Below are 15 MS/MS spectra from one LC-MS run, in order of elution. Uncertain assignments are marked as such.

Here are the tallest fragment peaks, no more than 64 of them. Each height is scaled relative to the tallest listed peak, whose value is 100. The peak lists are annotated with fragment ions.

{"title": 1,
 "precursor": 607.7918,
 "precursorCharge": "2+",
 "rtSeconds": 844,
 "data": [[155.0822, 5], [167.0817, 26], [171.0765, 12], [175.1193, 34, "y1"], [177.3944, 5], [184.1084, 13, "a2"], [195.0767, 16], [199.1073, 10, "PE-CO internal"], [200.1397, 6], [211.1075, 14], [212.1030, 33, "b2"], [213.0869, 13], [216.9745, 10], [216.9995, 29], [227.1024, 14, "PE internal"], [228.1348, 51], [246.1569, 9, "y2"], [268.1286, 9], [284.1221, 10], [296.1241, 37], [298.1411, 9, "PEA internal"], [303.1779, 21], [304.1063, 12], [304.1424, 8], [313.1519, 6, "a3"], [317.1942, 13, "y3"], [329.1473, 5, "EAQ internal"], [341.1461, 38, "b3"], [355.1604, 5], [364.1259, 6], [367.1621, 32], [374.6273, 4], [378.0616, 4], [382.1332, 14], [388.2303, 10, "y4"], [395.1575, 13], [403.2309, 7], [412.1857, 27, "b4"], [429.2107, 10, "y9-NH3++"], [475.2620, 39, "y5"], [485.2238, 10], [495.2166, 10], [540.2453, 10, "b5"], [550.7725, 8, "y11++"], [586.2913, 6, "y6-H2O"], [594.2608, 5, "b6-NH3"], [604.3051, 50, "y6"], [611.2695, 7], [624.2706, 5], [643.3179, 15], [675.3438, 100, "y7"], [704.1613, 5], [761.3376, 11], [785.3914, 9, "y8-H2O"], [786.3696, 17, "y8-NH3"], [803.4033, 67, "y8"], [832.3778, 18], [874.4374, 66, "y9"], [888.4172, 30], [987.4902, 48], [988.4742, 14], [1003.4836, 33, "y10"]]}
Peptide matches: {"(+57.02)-GPEAQAESAAAR": "90%"}

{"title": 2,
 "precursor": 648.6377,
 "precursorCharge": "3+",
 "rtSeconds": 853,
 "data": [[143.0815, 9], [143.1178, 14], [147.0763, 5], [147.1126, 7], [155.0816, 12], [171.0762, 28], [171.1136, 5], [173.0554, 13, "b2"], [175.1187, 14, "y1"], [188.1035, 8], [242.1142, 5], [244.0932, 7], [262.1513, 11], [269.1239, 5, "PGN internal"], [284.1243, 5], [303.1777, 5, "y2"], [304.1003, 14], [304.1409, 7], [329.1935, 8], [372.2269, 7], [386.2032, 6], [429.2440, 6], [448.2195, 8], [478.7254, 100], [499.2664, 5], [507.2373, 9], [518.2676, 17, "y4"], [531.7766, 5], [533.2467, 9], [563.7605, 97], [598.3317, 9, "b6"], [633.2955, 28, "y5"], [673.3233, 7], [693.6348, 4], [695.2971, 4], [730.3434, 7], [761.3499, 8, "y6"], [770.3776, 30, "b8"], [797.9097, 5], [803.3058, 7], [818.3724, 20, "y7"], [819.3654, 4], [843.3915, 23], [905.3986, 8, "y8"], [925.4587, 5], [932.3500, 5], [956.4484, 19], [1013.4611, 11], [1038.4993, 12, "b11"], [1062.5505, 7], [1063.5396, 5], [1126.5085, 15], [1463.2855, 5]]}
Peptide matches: {"GDVGIRGDPGNSGQDSQQR selected as M+1": "99%"}

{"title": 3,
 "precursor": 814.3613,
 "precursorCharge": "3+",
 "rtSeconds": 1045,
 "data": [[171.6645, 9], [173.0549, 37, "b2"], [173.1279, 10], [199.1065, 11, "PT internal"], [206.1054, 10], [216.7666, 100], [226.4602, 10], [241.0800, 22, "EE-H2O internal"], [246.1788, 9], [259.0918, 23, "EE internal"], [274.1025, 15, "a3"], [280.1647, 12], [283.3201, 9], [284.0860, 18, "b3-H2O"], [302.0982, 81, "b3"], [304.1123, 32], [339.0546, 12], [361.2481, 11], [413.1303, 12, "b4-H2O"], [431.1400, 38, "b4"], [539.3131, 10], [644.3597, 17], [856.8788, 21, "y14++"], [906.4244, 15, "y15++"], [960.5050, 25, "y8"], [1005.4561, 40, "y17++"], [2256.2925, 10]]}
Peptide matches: {"DGEEPTVYSDEEEPKDESTRK selected as M+1": "90%"}

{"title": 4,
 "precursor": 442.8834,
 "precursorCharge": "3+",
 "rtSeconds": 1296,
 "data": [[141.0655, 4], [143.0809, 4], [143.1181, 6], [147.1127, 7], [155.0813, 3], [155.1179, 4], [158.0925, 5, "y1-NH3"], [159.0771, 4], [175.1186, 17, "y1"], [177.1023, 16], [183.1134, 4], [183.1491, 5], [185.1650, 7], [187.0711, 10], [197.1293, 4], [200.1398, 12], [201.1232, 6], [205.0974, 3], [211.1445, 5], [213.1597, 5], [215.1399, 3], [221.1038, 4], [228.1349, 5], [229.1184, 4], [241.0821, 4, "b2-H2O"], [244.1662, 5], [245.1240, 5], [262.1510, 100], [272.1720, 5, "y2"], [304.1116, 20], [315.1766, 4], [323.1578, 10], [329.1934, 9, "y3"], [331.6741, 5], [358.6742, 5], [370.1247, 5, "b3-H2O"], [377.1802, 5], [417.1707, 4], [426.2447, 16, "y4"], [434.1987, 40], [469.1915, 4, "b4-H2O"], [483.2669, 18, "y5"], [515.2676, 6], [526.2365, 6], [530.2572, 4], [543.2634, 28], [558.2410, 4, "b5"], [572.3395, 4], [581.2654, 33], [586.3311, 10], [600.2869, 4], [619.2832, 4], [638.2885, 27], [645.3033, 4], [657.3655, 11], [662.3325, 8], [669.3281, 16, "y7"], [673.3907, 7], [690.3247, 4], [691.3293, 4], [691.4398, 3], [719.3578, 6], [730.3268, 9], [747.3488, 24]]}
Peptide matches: {"EEEVAVGEGPGPR selected as M+1": "99%"}

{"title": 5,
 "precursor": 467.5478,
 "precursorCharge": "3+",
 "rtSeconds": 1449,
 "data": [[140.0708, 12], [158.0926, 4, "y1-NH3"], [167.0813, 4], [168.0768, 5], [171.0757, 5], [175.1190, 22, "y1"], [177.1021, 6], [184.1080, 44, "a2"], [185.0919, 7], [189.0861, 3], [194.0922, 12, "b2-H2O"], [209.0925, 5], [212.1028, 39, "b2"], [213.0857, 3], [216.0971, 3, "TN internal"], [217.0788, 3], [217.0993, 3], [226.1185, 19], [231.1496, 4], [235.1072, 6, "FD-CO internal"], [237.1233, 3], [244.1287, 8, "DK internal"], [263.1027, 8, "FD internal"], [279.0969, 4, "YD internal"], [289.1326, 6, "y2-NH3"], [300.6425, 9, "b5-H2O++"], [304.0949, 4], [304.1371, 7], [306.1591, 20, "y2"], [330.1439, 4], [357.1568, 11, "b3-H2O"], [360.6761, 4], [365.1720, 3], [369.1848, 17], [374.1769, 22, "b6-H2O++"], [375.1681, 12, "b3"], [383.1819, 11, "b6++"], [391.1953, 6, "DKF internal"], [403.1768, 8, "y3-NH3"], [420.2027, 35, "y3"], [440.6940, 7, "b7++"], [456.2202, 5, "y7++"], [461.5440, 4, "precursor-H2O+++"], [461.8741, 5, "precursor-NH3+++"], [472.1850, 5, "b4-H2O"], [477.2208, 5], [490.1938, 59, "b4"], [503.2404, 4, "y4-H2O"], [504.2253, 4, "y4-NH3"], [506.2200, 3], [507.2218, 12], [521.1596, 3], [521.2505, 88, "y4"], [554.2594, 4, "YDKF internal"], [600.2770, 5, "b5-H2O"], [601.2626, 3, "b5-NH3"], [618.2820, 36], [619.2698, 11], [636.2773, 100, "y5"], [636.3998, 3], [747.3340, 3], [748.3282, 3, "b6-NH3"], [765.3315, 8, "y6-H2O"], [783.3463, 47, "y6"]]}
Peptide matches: {"QT(-18.01)YDKFDTNMR": "55%", "QTYD(-18.01)KFDTNMR": "30%", "something unlisted": "15%"}

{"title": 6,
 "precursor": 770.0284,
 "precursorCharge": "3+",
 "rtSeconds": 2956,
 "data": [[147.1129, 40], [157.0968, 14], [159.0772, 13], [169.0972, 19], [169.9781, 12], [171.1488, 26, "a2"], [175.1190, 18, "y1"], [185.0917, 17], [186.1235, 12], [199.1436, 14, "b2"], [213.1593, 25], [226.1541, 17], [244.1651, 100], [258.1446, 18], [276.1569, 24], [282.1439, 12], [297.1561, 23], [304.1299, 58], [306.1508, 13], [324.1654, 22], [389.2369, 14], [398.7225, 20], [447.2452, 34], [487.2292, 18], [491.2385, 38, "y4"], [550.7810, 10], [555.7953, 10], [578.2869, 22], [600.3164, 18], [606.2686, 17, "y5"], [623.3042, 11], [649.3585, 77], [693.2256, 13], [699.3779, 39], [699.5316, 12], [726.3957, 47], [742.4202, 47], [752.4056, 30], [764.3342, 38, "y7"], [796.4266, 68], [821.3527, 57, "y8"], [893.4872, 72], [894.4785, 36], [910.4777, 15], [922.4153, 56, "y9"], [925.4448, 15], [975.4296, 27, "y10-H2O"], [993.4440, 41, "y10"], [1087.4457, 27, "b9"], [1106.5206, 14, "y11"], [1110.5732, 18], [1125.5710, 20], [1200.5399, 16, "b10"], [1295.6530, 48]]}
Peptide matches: {"VVC(+57.02)FNHDNTLLATGGTDGC(+57.02)VR selected as M+2": "99%"}

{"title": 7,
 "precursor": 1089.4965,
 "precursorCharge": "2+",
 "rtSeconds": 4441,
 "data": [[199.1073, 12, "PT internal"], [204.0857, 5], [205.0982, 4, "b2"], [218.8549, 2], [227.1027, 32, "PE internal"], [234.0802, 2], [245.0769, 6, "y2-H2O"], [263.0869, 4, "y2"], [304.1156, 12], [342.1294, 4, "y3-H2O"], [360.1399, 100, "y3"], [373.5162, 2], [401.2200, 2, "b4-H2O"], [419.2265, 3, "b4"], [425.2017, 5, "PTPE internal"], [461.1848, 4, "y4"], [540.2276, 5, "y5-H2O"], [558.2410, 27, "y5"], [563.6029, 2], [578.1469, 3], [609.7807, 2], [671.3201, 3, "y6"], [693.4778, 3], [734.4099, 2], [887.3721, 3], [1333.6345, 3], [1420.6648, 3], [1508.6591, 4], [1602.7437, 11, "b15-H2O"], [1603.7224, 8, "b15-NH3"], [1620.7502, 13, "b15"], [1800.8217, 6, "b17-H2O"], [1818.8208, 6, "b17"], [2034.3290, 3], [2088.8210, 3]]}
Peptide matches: {"GFITMALNSC(+57.02)HTSSLPTPED": "90%"}

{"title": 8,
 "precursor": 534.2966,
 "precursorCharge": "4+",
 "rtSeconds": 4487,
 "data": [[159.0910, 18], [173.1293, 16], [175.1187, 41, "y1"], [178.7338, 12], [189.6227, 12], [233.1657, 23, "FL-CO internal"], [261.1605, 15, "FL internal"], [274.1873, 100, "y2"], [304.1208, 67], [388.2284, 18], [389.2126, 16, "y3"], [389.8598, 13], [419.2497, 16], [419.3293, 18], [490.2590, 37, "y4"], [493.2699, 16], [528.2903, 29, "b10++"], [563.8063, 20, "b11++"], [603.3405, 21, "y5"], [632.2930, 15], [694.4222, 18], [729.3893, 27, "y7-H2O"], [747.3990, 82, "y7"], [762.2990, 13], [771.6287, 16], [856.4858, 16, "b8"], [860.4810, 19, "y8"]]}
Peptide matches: {"LGHHLQGLQAAFLGSLTDVR selected as M+1": "99%"}

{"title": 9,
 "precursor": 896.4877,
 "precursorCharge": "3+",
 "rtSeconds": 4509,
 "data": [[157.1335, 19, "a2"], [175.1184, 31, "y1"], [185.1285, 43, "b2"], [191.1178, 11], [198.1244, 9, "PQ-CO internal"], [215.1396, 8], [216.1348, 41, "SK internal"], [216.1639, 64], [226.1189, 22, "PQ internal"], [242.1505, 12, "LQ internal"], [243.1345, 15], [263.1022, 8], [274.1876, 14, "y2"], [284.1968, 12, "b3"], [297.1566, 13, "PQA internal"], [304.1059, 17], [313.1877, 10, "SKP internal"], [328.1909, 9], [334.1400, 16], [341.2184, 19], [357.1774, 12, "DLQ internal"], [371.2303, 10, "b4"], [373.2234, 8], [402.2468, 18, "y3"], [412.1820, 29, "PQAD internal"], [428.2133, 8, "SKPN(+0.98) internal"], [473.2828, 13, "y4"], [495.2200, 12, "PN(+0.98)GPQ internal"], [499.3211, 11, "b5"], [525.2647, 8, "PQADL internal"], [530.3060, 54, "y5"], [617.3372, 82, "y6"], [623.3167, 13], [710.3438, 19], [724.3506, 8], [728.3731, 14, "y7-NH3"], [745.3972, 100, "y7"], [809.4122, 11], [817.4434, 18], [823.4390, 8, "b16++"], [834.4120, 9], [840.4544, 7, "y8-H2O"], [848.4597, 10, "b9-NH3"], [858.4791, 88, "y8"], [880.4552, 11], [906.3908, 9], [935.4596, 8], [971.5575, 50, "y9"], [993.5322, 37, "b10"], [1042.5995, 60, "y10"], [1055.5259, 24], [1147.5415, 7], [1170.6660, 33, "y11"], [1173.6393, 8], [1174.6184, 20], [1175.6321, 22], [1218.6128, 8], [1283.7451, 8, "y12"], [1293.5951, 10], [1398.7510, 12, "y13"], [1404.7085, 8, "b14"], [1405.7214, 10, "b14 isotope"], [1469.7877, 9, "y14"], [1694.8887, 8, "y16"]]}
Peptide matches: {"IAVSKPN(+0.98)GPQPQADLQALLQSGAQVR": "90%"}

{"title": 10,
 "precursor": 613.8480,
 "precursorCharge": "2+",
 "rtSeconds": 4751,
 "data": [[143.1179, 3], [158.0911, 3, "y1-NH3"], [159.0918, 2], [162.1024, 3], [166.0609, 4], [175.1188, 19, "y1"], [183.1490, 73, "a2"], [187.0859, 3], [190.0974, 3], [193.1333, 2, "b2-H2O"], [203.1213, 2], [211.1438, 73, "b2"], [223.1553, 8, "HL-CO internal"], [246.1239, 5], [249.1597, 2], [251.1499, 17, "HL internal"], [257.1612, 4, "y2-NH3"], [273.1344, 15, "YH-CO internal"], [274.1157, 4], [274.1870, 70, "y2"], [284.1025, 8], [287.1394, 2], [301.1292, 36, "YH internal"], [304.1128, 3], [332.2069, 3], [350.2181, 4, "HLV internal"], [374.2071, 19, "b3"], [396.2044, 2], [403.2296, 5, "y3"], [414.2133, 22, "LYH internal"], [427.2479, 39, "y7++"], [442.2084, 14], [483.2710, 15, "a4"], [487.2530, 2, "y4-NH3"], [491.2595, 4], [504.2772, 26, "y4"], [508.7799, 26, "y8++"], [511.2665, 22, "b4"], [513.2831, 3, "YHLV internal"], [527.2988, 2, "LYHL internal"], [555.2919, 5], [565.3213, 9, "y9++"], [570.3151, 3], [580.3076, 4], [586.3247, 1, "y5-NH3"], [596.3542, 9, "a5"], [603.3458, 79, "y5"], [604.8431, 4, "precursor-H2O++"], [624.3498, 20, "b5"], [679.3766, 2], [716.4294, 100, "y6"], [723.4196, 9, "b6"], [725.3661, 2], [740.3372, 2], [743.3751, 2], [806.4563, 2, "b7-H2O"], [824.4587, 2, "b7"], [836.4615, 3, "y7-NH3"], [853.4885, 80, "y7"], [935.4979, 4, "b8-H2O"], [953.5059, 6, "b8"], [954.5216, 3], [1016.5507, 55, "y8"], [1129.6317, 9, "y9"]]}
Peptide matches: {"PLYHLVTEVR": "99%"}

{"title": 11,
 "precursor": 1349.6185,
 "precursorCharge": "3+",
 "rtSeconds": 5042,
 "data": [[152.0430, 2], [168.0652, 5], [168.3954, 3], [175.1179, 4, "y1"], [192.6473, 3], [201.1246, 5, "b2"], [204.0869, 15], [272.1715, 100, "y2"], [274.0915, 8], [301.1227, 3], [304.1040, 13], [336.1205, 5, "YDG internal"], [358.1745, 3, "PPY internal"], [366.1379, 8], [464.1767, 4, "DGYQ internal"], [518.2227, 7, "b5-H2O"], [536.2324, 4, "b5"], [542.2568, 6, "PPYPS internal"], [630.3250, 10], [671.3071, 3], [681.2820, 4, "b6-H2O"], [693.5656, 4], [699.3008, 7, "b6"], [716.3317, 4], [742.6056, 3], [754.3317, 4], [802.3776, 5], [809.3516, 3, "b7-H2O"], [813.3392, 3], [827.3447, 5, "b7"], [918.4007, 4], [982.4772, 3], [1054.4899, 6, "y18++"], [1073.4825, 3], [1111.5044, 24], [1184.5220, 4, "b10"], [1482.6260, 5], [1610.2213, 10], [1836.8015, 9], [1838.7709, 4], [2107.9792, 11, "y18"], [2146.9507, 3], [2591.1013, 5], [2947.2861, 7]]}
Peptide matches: {"SLYDGYQPPYPSPYPPDPGPAPHYYQDVYGLYDPR selected as M+2": "60%", "something unlisted": "40%"}

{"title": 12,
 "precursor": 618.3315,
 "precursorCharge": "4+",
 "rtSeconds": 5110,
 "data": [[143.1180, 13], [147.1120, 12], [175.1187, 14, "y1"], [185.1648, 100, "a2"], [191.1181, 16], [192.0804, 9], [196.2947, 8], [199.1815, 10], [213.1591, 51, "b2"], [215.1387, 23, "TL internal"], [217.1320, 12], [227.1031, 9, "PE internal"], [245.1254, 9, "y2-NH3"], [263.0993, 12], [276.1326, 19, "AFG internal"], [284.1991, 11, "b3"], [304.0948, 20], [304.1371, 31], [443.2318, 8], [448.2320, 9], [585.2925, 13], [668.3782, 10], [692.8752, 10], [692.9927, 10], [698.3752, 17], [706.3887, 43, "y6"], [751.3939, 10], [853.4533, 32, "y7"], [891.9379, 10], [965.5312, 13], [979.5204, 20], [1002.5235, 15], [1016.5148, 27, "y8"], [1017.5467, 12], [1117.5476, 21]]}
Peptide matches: {"VLAFGAKPESTLHTYFPSFLSR selected as M+2": "90%"}

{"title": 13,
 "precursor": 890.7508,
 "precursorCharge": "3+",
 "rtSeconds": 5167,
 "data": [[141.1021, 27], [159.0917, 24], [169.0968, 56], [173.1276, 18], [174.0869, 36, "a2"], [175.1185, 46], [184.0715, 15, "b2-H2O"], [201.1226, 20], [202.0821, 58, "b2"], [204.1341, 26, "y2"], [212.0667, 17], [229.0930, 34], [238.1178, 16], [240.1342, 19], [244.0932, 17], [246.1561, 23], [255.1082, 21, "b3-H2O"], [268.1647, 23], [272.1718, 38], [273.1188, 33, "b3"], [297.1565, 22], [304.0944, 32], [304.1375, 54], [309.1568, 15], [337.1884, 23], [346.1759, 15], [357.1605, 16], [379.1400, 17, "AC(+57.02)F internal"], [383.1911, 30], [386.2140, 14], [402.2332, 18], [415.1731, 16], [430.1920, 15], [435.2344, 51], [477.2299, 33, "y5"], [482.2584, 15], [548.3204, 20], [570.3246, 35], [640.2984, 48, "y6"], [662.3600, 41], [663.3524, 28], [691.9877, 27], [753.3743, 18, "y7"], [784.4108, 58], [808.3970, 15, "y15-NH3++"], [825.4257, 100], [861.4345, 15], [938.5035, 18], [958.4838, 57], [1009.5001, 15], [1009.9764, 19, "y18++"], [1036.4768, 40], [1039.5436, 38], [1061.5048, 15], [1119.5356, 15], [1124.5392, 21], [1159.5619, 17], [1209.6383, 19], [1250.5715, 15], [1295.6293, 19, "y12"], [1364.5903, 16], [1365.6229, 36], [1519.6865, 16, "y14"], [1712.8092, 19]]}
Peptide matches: {"NSAC(+57.02)FAC(+57.02)ILLSHGEENLIYGTDGK selected as M+1": "90%"}

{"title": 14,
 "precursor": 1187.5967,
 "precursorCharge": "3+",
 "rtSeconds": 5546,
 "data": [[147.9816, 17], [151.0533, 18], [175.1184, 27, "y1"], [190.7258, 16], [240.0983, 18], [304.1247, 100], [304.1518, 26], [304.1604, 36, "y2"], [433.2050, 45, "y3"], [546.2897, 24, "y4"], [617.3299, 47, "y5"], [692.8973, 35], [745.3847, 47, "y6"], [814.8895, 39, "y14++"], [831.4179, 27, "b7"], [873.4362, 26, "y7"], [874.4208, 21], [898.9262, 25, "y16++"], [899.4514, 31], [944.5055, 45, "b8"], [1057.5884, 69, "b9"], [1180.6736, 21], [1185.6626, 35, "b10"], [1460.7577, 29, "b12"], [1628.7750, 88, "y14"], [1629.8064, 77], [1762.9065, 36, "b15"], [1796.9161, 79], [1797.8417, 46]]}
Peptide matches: {"KLEMSELLLQQFSSQPAPDSSQQLQQALEER selected as M+2": "90%"}

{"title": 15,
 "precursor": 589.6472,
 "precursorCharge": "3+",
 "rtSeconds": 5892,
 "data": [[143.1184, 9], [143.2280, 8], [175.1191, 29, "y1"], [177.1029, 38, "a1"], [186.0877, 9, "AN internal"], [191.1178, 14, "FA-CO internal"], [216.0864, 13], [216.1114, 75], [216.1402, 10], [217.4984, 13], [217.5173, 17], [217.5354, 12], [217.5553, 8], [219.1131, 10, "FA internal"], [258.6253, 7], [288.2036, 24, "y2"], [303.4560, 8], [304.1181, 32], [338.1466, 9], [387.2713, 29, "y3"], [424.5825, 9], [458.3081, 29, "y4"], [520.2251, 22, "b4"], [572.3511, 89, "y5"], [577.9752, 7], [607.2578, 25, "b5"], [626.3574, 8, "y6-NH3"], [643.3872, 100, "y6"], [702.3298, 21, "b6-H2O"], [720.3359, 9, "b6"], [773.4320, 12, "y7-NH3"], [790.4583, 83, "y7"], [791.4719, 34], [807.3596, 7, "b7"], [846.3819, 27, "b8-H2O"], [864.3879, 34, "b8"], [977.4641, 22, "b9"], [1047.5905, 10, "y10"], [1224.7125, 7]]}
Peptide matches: {"(+57.02)-FPAM(+15.99)SLSGLFANAVLR": "50%", "(+57.02)-FP(+15.99)AMSLSGLFANAVLR": "25%", "something unlisted": "25%"}

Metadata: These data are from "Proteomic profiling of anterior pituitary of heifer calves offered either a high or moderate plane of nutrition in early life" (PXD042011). Taxon: Bos taurus. The sample: material: anterior pituitary; treatment: high plane of nutrition; time: 21 weeks of age. Proteolysis was carried out with trypsin. The spectra come from Q Exactive HF, and fragmentation was by HCD.